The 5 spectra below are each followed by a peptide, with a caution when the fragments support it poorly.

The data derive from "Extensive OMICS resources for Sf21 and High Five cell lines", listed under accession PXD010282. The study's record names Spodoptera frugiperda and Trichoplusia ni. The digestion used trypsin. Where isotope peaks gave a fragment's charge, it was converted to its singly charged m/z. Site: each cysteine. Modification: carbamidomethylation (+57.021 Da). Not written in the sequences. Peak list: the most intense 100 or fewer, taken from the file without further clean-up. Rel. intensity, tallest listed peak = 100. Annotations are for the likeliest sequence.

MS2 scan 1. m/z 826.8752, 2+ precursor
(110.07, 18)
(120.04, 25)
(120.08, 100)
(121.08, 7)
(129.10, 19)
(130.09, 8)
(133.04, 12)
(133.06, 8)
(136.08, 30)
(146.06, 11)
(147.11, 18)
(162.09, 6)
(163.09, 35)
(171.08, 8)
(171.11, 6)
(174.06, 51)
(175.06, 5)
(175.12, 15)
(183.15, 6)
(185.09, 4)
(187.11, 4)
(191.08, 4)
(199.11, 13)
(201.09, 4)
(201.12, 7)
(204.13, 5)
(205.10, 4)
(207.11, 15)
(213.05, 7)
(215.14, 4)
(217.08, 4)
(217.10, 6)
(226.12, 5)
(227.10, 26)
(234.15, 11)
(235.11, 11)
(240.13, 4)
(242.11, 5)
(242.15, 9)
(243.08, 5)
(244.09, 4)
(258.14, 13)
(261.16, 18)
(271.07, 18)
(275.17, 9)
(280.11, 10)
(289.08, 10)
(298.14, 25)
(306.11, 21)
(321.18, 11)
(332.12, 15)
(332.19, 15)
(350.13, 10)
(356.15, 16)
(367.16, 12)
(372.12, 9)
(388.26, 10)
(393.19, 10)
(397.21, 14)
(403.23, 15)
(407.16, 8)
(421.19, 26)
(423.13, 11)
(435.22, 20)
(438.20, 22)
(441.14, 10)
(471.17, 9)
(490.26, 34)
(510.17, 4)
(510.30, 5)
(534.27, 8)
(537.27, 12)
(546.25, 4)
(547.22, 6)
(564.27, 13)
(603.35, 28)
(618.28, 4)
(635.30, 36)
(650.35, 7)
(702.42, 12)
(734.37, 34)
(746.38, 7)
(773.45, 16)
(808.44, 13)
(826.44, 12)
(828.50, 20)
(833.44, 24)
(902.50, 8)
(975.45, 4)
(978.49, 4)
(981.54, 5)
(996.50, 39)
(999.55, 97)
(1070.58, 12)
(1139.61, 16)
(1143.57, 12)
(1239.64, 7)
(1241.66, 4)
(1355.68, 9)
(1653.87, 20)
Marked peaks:
m/z 147.11: y1+ +K
m/z 234.15: y2+ +S
m/z 321.18: y3+ +S
m/z 435.22: y4+ +N
m/z 564.27: y5+ +E
m/z 635.30: y6+ +A
m/z 734.37: y7+ +V
m/z 833.44: y8+ +V
m/z 996.50: y9+ +Y
m/z 1143.57: y10+ +F
m/z 235.11: b2+ +FS
m/z 350.13: b3+ +D
m/z 510.17: b4+ +C
m/z 129.10: y1-H2O+
m/z 130.09: y1-NH3+
m/z 546.25: y5-H2O+
m/z 978.49: y9-H2O+
m/z 217.10: b2-H2O+
m/z 332.12: b3-H2O+
m/z 207.11: a2+
m/z 423.13: int(DCF)
m/z 471.17: int(CFY)
m/z 120.08: F immonium
m/z 133.04: C(cam) immonium
m/z 136.08: Y immonium
m/z 121.08: F immonium 13C
Match: FSDCFYVVAENSSK, probability 90%

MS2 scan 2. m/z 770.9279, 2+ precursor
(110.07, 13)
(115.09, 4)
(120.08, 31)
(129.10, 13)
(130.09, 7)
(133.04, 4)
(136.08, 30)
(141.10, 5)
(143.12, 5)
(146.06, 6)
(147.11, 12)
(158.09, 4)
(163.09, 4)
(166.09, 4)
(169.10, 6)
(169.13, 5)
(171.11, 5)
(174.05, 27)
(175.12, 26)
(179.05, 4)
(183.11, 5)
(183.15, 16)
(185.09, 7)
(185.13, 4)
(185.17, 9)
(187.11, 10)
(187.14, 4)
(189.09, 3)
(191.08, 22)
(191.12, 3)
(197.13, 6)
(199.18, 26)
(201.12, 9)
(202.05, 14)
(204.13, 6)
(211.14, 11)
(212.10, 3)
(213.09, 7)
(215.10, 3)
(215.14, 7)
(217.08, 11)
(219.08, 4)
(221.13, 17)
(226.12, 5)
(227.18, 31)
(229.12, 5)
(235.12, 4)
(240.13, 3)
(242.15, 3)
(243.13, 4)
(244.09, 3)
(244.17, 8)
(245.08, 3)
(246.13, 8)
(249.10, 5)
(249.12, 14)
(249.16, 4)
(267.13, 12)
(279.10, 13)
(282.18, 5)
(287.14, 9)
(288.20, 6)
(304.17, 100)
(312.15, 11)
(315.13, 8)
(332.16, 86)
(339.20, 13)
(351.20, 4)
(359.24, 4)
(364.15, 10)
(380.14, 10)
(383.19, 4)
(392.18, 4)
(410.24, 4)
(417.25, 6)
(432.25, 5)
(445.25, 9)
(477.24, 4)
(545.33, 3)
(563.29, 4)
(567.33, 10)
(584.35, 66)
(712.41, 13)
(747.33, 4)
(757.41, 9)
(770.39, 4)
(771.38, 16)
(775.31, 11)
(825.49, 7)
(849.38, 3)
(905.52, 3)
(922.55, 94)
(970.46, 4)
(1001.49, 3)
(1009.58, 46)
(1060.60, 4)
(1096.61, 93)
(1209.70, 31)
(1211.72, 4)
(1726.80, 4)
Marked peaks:
m/z 175.12: y1+ +R
m/z 288.20: y2+ +L
m/z 359.24: y3+ +A
m/z 584.35: y5+ +PQ
m/z 712.41: y6+ +Q
m/z 825.49: y7+ +L
m/z 922.55: y8+ +P
m/z 1009.58: y9+ +S
m/z 1096.61: y10+ +S
m/z 1209.70: y11+ +L
m/z 332.16: b2+ +W(diox)L
m/z 445.25: b3+ +L
m/z 158.09: y1-NH3+
m/z 567.33: y5-NH3+
m/z 905.52: y8-NH3+
m/z 191.08: a1+
m/z 304.17: a2+
m/z 417.25: a3+
m/z 183.11: int(LS-H2O)
m/z 183.15: int(PL-CO)
m/z 185.09: int(SP)
m/z 185.13: int(AL)
m/z 199.18: int(LL-CO)
m/z 201.12: int(LS)
m/z 211.14: int(PL)
m/z 226.12: int(QP)
m/z 227.18: int(LL)
m/z 242.15: int(LQ)
m/z 339.20: int(PLQ)
Match: W(diox)LLSSPLQPQALR, probability 90%

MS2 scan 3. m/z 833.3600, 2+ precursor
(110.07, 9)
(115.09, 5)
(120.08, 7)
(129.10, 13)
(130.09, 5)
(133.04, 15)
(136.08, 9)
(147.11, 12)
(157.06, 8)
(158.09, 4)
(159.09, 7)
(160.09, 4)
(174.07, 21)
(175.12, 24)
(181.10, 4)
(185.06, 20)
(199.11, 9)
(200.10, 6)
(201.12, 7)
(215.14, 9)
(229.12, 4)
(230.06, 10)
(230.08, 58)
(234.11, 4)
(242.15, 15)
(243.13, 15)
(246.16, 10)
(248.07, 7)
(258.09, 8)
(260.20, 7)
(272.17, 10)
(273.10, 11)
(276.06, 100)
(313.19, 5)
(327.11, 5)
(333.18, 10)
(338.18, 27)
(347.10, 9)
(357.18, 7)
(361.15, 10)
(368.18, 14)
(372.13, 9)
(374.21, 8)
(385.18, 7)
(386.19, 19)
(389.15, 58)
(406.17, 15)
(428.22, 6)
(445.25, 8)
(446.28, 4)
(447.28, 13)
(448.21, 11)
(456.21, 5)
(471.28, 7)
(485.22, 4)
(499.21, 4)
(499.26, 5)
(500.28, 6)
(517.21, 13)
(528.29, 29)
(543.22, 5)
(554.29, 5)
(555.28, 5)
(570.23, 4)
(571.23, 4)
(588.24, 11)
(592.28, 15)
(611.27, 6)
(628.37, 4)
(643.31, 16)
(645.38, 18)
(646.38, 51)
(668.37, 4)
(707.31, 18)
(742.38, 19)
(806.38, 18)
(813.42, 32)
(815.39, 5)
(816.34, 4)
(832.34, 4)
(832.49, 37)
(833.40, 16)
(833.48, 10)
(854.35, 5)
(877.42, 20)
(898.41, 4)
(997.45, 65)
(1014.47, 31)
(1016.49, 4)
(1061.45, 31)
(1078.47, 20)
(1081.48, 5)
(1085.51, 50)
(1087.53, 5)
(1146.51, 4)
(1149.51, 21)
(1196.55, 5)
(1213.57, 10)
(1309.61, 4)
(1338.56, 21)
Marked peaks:
m/z 147.11: y1+ +K
m/z 333.18: y3+ +GE
m/z 448.21: y4+ +N(deam)
m/z 611.27: y5+ +Y
m/z 854.35: y7+ +NE
m/z 1081.48: y9+ +NL
m/z 1338.56: y11+ +PC
m/z 129.10: y1-H2O+
m/z 130.09: y1-NH3+
m/z 133.04: C(cam) immonium
m/z 136.08: Y immonium
Match: NNVPCNLNEYN(deam)GEK, probability 65%

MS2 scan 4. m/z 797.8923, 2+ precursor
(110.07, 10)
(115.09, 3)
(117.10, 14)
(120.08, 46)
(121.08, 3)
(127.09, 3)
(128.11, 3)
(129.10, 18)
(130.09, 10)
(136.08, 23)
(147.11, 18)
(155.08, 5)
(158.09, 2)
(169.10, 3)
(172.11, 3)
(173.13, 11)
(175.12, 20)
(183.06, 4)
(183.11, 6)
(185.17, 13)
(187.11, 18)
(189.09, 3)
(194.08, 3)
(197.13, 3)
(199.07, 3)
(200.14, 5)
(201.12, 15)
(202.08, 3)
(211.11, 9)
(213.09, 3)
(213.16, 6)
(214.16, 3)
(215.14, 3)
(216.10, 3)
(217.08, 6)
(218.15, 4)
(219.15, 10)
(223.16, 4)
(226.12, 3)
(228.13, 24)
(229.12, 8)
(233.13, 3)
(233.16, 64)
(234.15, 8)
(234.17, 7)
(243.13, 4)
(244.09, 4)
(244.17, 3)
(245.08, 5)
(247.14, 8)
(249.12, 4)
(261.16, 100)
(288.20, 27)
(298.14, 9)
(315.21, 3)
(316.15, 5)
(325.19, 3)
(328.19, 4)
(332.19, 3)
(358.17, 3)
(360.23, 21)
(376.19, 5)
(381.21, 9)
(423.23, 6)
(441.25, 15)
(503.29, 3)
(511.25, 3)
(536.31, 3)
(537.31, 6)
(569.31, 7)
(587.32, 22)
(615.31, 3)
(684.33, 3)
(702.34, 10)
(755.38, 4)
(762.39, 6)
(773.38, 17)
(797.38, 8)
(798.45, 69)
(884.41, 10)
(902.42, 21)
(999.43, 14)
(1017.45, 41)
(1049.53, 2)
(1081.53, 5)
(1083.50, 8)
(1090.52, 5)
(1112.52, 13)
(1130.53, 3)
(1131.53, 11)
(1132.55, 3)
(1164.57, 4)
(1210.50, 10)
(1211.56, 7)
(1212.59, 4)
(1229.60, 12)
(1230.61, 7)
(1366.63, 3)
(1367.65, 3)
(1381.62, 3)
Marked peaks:
m/z 147.11: y1+ +K
m/z 503.29: y4+ +DQL
m/z 762.39: y6+ +MQ
m/z 1049.53: y9+ +TSV
m/z 1164.57: y10+ +D
m/z 201.12: b2+ +VT
m/z 316.15: b3+ +D
m/z 1090.52: b10+
m/z 129.10: y1-H2O+
m/z 130.09: y1-NH3+
m/z 183.11: b2-H2O+
m/z 298.14: b3-H2O+
m/z 173.13: a2+
Match: VTDLDTSVMQDQLK isolated at M+2, probability 65%

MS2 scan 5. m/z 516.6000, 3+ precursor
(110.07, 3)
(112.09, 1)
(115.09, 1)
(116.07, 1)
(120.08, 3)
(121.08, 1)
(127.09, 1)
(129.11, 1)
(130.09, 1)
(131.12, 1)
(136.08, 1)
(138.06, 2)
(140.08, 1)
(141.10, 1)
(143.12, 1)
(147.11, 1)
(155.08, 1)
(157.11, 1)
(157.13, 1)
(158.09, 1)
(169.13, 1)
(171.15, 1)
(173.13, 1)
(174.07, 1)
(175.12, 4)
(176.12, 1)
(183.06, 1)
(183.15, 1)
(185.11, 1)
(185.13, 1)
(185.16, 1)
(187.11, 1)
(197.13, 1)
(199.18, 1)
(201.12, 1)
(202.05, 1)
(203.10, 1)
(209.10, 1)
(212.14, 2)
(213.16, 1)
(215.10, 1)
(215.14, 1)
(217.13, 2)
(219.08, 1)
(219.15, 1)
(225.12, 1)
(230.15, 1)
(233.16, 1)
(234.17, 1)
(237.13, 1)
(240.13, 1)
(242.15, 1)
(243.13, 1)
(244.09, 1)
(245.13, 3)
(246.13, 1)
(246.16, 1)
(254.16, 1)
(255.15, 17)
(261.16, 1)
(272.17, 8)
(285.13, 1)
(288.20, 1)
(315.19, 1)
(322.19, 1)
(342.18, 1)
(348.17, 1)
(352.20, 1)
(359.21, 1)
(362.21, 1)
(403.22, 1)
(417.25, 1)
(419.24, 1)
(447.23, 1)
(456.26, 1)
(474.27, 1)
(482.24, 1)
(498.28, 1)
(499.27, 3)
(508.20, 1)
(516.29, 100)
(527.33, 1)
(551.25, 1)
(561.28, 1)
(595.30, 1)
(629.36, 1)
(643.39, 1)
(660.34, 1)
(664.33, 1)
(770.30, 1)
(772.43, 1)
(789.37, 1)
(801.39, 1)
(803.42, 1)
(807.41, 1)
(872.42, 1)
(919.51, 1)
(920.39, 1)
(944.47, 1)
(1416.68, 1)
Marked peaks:
m/z 175.12: y1+ +R
m/z 447.23: y4+ +SQG
m/z 561.28: y5+ +N
m/z 660.34: y6+ +V
m/z 807.41: y7+ +F
m/z 944.47: y8+ +H
m/z 242.15: b2+ +LQ
m/z 157.11: y1-H2O+
m/z 158.09: y1-NH3+
m/z 1416.68: y12-NH3+
m/z 225.12: b2-NH3+
m/z 110.07: H immonium
m/z 112.09: R-NH3 immonium
m/z 120.08: F immonium
m/z 129.11: R immonium
m/z 121.08: F immonium 13C
m/z 176.12: y1+ 13C
Match: LQDVFHFVNSQGR isolated at M+1, probability 99%